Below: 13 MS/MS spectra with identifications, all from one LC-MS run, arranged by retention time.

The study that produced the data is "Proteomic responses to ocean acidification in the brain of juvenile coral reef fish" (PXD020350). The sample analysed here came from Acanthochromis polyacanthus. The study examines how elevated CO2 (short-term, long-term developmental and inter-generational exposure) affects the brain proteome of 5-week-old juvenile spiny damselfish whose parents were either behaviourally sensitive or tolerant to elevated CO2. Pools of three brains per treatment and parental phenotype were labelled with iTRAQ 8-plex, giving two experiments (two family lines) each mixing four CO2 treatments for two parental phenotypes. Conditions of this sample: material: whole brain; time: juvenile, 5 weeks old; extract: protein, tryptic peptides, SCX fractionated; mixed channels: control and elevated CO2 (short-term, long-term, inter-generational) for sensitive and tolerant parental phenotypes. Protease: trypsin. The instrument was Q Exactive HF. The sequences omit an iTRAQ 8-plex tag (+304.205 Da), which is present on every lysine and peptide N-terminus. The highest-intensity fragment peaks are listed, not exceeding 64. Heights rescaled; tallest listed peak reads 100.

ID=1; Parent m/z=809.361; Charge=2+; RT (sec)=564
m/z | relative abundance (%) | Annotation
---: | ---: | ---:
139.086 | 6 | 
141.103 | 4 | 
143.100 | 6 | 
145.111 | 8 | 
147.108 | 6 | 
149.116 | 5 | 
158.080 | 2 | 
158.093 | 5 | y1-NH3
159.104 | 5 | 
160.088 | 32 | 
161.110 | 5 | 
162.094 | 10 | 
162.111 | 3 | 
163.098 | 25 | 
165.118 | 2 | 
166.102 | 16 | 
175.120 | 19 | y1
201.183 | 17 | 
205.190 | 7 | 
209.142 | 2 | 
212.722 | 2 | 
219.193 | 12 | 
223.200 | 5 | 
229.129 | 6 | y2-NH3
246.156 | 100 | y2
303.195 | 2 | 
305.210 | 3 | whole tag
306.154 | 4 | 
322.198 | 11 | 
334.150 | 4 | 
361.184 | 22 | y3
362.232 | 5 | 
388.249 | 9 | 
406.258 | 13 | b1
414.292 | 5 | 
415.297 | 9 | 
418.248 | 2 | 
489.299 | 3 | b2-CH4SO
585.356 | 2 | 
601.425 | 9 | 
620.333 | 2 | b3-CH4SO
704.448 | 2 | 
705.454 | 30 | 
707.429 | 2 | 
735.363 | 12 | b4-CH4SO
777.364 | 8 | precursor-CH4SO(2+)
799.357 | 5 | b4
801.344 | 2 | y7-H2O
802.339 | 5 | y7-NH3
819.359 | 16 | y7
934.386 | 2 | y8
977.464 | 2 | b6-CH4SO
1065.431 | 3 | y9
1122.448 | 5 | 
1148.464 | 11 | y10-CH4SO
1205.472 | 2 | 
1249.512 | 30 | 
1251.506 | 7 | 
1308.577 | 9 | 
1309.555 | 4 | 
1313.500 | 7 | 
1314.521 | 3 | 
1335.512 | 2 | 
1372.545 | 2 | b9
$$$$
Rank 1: TM[Oxidation]MDQNTDDAR, probable, 90%; alternatively TMM[Oxidation]DQNTDDAR, unlikely, 5%

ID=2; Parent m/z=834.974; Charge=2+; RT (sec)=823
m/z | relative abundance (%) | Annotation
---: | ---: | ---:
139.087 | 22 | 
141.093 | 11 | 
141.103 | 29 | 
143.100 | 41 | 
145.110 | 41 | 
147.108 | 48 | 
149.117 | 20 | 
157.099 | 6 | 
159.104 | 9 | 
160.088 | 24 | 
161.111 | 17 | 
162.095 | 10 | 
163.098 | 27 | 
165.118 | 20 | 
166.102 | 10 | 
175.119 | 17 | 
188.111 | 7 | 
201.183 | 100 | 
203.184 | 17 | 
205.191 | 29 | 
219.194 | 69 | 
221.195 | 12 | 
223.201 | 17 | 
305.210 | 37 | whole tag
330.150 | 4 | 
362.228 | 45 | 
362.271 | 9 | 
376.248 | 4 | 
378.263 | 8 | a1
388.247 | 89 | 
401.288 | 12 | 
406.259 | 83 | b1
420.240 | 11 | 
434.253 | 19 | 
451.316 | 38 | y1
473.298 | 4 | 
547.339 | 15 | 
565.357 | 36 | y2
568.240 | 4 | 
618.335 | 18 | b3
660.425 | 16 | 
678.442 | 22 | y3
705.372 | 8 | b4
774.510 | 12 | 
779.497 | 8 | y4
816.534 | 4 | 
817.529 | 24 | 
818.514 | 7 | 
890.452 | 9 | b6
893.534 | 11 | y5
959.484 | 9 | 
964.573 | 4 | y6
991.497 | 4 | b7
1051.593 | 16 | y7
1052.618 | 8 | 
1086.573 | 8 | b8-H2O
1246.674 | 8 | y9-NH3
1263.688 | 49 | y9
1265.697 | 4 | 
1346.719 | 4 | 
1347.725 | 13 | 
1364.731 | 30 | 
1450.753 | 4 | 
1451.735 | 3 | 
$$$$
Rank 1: TPDSANTINK, confident, 99%

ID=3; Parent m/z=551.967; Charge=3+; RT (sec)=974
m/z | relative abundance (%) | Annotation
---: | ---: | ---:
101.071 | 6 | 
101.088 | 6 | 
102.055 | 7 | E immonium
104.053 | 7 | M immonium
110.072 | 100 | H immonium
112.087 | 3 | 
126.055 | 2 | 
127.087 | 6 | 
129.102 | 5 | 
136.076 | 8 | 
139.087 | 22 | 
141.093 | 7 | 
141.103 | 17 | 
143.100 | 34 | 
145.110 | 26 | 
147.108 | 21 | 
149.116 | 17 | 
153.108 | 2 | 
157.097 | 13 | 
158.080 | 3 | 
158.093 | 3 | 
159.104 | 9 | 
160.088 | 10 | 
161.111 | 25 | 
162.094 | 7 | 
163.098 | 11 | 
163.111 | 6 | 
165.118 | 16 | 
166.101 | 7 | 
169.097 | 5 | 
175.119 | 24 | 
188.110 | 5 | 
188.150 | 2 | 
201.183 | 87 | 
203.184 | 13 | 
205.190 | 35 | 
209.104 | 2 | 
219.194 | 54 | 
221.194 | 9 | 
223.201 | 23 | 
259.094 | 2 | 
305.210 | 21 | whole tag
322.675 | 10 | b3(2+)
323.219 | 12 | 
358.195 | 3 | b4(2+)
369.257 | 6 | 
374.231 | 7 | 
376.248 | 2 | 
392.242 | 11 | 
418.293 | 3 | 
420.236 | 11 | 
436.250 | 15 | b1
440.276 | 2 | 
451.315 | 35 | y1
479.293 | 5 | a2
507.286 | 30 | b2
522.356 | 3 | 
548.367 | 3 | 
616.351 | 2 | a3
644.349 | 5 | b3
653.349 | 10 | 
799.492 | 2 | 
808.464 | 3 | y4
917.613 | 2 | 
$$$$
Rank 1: MAHAMEEVK, confident, 98%

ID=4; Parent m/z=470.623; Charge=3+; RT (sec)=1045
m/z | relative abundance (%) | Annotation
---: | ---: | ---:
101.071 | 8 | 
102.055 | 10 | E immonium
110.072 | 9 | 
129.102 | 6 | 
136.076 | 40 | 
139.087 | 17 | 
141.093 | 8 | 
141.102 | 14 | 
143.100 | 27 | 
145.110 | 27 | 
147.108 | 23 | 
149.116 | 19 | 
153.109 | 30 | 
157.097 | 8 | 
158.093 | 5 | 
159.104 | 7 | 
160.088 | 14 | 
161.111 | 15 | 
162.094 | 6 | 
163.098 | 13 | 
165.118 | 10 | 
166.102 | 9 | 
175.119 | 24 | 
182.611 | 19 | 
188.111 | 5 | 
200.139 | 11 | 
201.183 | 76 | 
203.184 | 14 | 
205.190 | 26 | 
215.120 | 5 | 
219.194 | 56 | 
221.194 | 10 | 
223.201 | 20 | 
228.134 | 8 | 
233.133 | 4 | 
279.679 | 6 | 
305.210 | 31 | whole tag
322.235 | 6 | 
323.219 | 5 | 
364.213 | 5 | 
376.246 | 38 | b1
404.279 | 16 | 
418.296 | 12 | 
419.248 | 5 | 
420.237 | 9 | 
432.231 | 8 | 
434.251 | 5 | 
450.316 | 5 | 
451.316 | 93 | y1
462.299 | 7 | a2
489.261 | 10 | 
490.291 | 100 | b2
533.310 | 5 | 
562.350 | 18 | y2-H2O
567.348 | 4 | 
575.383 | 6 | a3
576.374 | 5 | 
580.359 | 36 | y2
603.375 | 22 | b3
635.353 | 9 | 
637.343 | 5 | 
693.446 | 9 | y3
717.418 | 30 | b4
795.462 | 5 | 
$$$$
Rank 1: ANINIEK, confident, 99%

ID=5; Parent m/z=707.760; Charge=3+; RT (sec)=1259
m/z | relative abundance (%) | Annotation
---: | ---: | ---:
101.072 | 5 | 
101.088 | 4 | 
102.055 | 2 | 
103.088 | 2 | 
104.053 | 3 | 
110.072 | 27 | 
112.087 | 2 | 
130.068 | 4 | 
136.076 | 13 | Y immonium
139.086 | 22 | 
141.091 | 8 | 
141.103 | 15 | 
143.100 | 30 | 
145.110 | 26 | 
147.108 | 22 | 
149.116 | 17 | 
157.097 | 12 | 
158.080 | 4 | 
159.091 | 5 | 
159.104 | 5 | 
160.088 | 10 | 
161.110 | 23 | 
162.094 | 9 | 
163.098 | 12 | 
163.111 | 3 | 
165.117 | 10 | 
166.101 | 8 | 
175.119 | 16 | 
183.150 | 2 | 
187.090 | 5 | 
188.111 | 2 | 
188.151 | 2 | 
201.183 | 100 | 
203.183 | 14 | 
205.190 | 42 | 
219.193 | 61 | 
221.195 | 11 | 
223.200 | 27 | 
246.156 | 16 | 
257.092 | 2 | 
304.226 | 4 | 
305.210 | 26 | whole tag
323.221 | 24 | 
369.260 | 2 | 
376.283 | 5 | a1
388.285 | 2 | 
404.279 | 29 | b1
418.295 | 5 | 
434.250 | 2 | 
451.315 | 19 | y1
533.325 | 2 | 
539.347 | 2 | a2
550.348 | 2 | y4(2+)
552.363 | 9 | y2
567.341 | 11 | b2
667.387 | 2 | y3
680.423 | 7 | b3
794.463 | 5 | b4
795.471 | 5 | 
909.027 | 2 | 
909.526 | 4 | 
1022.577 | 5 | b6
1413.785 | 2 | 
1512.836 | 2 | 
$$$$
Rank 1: VYINLDKDTK, probable, 90%

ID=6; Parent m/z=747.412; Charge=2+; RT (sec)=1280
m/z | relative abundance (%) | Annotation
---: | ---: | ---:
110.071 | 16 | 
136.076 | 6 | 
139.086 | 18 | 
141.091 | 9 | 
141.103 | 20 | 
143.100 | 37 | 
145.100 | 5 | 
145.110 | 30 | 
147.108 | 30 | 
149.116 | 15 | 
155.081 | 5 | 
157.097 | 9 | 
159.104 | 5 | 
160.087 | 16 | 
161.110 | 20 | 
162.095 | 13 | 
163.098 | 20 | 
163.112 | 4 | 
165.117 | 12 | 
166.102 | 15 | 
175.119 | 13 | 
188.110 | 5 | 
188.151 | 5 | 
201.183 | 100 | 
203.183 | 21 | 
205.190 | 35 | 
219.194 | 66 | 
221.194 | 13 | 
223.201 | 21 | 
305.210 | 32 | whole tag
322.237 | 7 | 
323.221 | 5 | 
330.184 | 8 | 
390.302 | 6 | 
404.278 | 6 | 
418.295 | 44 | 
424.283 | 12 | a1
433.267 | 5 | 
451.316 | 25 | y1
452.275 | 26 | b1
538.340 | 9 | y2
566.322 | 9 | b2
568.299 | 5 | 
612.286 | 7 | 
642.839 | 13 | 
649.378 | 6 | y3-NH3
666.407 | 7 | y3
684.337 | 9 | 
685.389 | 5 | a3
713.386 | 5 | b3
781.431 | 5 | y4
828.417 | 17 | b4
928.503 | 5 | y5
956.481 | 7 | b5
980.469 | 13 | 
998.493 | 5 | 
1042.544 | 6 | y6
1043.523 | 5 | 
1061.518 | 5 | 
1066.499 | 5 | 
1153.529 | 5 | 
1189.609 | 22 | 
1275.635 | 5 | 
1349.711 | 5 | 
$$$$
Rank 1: FNFDQSK, confident, 99%

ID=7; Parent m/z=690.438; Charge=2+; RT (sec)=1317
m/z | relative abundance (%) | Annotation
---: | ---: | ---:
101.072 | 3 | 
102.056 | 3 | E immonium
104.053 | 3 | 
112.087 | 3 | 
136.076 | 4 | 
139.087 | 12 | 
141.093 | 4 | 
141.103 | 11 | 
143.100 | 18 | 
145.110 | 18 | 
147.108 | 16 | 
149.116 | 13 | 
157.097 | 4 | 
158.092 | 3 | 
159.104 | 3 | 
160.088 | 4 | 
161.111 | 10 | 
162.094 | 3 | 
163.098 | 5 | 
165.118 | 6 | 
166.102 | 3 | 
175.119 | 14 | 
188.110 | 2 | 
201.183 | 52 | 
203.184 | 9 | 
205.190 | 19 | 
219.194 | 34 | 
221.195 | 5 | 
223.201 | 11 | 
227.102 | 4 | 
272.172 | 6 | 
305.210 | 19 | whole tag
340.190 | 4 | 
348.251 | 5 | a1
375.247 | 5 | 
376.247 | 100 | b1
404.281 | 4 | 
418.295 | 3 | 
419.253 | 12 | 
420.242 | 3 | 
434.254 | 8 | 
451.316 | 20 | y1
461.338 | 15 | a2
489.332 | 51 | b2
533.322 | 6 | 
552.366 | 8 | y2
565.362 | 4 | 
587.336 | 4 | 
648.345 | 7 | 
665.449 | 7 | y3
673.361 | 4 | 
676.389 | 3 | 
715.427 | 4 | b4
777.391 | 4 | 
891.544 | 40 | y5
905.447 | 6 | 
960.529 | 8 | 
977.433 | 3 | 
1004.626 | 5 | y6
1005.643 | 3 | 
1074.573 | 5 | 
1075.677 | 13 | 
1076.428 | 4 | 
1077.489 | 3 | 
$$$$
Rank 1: AIPELTK, confident, 99%

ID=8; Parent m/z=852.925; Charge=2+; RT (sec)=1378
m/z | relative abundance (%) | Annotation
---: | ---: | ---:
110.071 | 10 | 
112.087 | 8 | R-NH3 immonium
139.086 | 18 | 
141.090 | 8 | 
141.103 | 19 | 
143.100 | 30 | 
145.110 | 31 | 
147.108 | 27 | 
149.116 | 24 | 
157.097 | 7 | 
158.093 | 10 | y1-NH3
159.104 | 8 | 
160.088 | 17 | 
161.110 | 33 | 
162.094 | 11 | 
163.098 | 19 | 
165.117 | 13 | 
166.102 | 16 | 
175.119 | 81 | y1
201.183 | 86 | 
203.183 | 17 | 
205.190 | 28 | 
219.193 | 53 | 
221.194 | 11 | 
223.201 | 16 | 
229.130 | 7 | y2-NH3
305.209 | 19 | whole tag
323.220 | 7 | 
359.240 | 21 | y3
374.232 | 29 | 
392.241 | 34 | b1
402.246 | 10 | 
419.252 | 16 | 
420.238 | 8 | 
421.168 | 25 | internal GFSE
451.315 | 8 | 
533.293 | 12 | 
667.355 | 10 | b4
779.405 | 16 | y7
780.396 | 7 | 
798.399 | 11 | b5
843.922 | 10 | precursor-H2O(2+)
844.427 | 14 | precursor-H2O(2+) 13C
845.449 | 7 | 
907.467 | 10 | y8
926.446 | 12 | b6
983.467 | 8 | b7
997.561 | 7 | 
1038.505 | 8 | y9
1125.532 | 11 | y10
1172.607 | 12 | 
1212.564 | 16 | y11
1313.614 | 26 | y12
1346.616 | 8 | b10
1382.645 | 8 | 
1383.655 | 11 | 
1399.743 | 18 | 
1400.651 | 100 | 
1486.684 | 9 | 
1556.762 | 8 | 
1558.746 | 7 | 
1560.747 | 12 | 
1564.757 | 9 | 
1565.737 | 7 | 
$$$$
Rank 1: STSSMQGFSELAR, confident, 99%

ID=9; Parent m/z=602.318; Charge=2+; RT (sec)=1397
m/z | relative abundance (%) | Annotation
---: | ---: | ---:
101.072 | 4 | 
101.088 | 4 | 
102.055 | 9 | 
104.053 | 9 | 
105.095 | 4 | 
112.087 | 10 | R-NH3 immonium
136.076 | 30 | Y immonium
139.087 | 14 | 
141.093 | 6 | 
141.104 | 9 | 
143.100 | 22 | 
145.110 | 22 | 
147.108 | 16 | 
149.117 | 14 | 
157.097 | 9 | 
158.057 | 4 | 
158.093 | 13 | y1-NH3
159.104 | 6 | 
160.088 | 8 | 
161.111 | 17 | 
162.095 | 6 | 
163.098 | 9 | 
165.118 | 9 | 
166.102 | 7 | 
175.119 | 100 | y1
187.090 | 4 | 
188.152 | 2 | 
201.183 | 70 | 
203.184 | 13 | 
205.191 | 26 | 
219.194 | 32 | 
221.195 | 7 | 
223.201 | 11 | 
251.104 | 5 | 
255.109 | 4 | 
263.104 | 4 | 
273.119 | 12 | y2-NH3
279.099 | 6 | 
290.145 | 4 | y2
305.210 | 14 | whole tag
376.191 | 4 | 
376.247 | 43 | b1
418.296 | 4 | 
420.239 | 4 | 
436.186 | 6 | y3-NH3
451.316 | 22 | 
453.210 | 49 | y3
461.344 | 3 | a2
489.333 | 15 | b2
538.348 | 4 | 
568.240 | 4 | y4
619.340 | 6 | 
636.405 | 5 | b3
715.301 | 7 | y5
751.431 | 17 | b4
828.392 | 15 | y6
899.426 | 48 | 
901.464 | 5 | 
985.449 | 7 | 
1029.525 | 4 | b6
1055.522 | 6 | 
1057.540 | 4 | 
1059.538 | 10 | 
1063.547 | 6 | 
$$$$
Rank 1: ALFDYDR, confident, 99%

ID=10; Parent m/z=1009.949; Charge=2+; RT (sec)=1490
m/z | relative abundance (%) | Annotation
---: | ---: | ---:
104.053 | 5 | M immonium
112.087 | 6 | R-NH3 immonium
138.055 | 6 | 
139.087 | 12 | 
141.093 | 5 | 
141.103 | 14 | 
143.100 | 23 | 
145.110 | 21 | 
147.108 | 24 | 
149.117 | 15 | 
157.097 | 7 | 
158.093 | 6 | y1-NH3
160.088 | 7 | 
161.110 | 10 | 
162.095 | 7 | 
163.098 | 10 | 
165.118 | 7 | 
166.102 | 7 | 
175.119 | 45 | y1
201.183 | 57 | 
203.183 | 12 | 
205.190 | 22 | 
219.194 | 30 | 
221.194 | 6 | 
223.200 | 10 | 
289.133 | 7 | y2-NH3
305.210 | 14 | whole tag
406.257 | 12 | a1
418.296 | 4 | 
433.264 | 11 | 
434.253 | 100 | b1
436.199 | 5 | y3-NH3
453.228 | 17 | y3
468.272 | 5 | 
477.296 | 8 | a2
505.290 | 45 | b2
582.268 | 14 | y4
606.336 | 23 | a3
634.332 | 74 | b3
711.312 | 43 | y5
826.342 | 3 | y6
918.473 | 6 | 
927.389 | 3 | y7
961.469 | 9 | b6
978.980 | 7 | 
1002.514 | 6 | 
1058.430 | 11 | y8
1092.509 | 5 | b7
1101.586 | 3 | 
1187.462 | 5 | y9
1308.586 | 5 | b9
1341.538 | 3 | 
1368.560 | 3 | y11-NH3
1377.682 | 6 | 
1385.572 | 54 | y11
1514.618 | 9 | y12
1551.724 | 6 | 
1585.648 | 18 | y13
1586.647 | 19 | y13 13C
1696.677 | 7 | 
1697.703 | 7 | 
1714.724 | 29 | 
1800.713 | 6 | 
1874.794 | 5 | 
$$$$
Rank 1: EAEPTEMTDEEFMR, confident, 99%

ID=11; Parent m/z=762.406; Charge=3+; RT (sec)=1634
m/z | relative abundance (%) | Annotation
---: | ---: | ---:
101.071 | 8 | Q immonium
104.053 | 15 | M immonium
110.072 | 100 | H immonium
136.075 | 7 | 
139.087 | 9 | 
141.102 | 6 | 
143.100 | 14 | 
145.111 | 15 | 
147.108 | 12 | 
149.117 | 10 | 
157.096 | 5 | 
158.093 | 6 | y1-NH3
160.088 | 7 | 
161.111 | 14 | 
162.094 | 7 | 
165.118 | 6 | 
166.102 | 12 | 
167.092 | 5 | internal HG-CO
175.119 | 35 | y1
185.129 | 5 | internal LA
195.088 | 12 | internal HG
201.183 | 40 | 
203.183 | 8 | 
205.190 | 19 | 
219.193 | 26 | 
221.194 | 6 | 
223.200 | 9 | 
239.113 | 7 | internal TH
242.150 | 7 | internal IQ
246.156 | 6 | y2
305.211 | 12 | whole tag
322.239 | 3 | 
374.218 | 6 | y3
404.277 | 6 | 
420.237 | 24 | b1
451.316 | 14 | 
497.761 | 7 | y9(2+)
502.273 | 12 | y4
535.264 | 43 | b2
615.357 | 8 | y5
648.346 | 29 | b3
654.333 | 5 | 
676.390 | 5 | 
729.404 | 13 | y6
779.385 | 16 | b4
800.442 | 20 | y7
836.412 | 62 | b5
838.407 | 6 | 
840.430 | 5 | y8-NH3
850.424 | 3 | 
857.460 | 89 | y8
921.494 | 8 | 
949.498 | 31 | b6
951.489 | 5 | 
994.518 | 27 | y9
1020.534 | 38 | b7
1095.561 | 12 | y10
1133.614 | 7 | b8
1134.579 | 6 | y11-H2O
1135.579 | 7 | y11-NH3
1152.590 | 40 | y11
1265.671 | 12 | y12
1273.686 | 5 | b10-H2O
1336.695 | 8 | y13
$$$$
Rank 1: DDLMGLAIGTHGANIQQAR, confident, 99%

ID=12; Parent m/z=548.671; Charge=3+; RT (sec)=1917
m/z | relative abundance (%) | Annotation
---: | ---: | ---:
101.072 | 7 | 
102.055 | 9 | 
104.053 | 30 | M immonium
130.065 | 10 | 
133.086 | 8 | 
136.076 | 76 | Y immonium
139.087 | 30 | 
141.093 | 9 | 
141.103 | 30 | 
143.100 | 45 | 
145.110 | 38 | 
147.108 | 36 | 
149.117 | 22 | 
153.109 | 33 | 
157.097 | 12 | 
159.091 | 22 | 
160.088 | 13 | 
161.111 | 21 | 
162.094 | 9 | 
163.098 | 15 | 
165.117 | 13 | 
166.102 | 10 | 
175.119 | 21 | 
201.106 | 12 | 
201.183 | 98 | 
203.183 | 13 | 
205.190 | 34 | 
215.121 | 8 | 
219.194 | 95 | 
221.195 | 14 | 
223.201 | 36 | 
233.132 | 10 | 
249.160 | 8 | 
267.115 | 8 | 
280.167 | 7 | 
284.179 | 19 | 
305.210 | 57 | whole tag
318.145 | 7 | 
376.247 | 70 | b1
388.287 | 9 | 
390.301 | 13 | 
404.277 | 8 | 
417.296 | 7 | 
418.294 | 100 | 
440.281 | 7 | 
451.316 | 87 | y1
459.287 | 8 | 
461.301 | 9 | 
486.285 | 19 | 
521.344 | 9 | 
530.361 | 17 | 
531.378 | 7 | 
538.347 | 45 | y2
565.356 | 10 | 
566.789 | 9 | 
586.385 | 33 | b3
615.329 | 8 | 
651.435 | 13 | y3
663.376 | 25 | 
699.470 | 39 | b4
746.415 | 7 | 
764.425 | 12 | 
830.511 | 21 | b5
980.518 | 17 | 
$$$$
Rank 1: APLIMYISK, confident, 99%

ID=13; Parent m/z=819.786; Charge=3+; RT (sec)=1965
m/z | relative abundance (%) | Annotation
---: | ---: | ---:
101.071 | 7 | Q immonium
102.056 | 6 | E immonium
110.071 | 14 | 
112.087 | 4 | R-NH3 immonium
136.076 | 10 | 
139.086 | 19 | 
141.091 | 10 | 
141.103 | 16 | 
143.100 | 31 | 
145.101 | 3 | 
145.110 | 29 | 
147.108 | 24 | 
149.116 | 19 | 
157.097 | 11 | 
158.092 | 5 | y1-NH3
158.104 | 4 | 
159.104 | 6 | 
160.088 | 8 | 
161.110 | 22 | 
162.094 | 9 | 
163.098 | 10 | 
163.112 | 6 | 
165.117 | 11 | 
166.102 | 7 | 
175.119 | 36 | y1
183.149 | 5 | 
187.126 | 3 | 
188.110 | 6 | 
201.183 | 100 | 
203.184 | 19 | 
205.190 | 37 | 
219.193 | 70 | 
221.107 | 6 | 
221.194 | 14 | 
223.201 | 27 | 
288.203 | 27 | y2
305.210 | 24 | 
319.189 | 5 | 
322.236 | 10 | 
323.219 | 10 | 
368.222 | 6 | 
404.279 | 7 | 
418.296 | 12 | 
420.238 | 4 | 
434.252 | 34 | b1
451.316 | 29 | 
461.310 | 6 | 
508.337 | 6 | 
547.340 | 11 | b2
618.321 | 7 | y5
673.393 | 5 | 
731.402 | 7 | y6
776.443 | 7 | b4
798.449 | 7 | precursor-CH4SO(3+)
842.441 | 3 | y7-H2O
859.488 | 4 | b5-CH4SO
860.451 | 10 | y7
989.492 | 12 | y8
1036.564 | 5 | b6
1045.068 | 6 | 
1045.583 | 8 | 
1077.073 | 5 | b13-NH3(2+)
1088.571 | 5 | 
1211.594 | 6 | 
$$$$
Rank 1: EITQM[Oxidation]LKEELSNELR, confident, 99%